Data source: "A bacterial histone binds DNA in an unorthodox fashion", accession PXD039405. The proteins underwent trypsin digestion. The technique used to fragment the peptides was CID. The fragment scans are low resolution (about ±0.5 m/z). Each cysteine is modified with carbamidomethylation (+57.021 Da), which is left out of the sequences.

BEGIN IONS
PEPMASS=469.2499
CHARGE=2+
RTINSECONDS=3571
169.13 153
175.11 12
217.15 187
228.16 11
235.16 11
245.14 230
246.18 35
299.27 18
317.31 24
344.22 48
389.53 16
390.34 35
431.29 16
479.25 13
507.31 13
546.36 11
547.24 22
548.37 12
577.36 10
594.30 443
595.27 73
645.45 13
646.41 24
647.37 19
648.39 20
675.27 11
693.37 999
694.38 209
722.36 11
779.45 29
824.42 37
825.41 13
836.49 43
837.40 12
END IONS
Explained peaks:
693.37: y6
594.30: y5
245.14: b2
694.38: y6 M+1
217.15: a2
595.27: y5 M+1
344.22: b3
824.42: y7
246.18: y2
317.31: y3
825.41: y7 M+1
507.31: b4
175.11: y1
ID: LMVYNAAR (confidence 99%)
Modified residues: none; Theoretical neutral mass: 936.4851 Da; Precursor error: +0.1 ppm; Measured neutral mass: 936.485 Da